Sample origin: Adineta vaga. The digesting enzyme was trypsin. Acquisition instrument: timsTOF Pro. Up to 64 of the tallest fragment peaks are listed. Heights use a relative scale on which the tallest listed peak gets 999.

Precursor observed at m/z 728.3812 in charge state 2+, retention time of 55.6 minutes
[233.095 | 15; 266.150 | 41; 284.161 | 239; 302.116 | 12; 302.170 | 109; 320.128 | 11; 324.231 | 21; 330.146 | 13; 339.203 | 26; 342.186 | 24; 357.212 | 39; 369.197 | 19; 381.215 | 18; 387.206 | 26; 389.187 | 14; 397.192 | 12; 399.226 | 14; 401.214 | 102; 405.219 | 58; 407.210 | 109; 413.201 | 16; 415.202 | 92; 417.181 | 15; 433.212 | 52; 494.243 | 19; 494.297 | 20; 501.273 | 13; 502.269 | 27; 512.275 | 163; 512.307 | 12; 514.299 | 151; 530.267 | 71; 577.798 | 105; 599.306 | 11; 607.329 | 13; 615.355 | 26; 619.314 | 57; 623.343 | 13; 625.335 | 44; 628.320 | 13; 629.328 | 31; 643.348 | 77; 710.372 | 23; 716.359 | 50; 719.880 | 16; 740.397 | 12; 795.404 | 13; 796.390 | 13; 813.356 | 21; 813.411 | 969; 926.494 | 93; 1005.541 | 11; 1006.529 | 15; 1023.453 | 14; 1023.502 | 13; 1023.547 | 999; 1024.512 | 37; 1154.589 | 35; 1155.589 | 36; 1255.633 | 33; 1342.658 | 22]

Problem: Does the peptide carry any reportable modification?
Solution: Negative.

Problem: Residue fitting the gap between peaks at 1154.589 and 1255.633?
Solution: The gap is 101.044, which matches threonine (T), residue mass 101.048.

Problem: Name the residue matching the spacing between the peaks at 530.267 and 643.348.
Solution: The residue matching the gap of 113.081 is leucine or isoleucine (L/I), residue mass 113.084.

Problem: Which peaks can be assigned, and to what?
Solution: 401.214 is y3, 514.299 is y4, 629.328 is y5, 716.359 is y6, 813.411 is y7, 407.210 is y7^2, 926.494 is y8, 1023.547 is y9, 512.275 is y9^2, 1154.589 is y10, 577.798 is y10^2, 1255.633 is y11, 628.320 is y11^2, 1342.658 is y12, 302.170 is b3, 433.212 is b4, 530.267 is b5, 643.348 is b6, 740.397 is b7, 795.404 is y7-18, 796.390 is y7-17, 1005.541 is y9-18, 1006.529 is y9-17, 619.314 is y11-18^2, 284.161 is b3-18, 415.202 is b4-18, 625.335 is b6-18, 405.219 is a4, 502.269 is a5, 615.355 is a6, 233.095 is int. TM, 302.116 is int. STM-18, 320.128 is int. STM, 330.146 is int. TMP, 342.186 is int. MPI, 413.201 is int. IPSD, 417.181 is int. STMP, 623.343 is int. PIPSDI, 1155.589 is y10 M+1

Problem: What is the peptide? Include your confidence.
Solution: ISTMPIPSDIPER
How sure: confident

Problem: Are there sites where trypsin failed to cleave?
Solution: None.

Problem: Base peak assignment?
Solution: mz=1023.547; ion=y9; description=the last 9 residues (PIPSDIPER), charge 1+